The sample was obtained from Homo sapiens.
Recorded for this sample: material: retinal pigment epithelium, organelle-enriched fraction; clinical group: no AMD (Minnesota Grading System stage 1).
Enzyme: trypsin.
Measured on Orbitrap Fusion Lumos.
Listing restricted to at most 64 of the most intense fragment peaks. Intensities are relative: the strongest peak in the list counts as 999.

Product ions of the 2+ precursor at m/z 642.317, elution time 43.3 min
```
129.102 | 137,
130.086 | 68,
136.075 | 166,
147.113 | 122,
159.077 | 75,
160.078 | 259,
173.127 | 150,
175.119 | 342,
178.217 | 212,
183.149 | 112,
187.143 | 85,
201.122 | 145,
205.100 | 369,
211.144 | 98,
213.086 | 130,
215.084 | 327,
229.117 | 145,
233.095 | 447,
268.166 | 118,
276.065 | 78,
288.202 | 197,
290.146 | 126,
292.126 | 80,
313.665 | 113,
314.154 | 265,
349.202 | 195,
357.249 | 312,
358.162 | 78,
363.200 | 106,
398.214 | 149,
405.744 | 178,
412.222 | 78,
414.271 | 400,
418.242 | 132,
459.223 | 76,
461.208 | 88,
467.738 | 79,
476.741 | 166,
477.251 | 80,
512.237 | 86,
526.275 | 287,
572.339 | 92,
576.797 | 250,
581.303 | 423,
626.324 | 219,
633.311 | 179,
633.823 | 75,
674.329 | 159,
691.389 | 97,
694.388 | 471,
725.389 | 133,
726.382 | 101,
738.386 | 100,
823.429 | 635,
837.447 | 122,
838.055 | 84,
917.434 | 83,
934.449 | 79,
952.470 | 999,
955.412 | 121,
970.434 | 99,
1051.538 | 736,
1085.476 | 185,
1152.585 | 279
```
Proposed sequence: MTVEEIYKDR [secure, 99%]
Modifications: none
Calculated monoisotopic mass: 1282.6227 Da
Intensity explained: 59%
Bonds covered: 9 of 9
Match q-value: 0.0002
From protein: Flotillin-1 (FLOT1, O75955)
Location: 115-124
Organism: Homo sapiens
Measured neutral mass: 1282.619 Da
Residues whose order the peaks leave open: none
Explained peaks:
```
129.102 | 137 "unknown",
130.086 | 68 "unknown",
136.075 | 166 "imm Y",
147.113 | 122 "unknown",
159.077 | 75 "unknown",
160.078 | 259 "unknown",
173.127 | 150 "internal-TV-CO",
175.119 | 342 "y1",
178.217 | 212 "unknown",
183.149 | 112 "unknown",
187.143 | 85 "unknown",
201.122 | 145 "internal-TV",
205.100 | 369 "a2",
211.144 | 98 "unknown",
213.086 | 130 "unknown",
215.084 | 327 "b2-H2O",
229.117 | 145 "internal-VE",
233.095 | 447 "b2",
268.166 | 118 "unknown",
276.065 | 78 "unknown",
288.202 | 197 "unknown",
290.146 | 126 "y2",
292.126 | 80 "unknown",
313.665 | 113 "unknown",
314.154 | 265 "b3-H2O",
349.202 | 195 "unknown",
357.249 | 312 "unknown",
358.162 | 78 "internal-VEE",
363.200 | 106 "unknown",
398.214 | 149 "unknown",
405.744 | 178 "unknown",
412.222 | 78 "y6^2+",
414.271 | 400 "unknown",
418.242 | 132 "y3",
459.223 | 76 "unknown",
461.208 | 88 "b4",
467.738 | 79 "y7-H2O^2+",
476.741 | 166 "y7^2+",
477.251 | 80 "unknown",
512.237 | 86 "unknown",
526.275 | 287 "y8^2+",
572.339 | 92 "unknown",
576.797 | 250 "y9^2+",
581.303 | 423 "y4",
626.324 | 219 "unknown",
633.311 | 179 "p-H2O^2+",
633.823 | 75 "unknown",
674.329 | 159 "unknown",
691.389 | 97 "unknown",
694.388 | 471 "y5",
725.389 | 133 "unknown",
726.382 | 101 "unknown",
738.386 | 100 "unknown",
823.429 | 635 "y6",
837.447 | 122 "unknown",
838.055 | 84 "unknown",
917.434 | 83 "unknown",
934.449 | 79 "unknown",
952.470 | 999 "y7",
955.412 | 121 "unknown",
970.434 | 99 "unknown",
1051.538 | 736 "y8",
1085.476 | 185 "unknown",
1152.585 | 279 "y9"
```